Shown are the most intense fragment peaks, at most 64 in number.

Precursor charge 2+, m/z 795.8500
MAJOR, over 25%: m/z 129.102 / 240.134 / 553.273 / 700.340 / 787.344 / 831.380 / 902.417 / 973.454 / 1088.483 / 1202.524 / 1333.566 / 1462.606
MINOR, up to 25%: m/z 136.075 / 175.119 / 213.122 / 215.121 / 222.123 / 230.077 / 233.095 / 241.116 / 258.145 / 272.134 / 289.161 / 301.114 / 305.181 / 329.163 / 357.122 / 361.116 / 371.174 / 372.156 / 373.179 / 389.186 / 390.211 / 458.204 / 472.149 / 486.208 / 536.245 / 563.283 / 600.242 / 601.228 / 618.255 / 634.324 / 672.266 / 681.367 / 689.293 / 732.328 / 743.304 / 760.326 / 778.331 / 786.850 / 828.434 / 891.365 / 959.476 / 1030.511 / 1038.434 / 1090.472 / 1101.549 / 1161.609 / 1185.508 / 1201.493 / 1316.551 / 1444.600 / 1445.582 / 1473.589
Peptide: KEMNDAAMFYTNR (90%)
Mods: none | Molecular formula: C67H103N19O22S2 | Monoisotopic mass: 1589.6966 Da | Precursor mass error: -7.0 ppm | Intensity explained: 80% | Backbone bonds with an ion: 12 of 12 | Species: Homo sapiens | Precursor neutral mass: 1589.685 Da
Peak identities: 175.119: y1; 289.161: y2; 390.211: y3; 553.273: y4; 700.340: y5; 831.380: y6; 902.417: y7; 973.454: y8; 1088.483: y9; 1202.524: y10; 1333.566: y11; 1462.606: y12; 258.145: b2; 389.186: b3; 618.255: b5; 689.293: b6; 760.326: b7; 891.365: b8; 1038.434: b9; 1201.493: b10; 272.134: y2-17; 373.179: y3-17; 536.245: y4-17; 1185.508: y10-17; 1316.551: y11-17; 1444.600: y12-18; 1445.582: y12-17; 240.134: b2-18; 241.116: b2-17; 371.174: b3-18; 372.156: b3-17; 600.242: b5-18; 601.228: b5-17; 672.266: b6-17; 743.304: b7-17; 786.850: prec-18(2+); 787.344: prec-17(2+); 230.077: internal-ND; 301.114: internal-NDA; 361.116: internal-MND; 136.075: immonium Y

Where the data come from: Taxonomy: Homo sapiens. For these spectra the fragmentation method was HCD.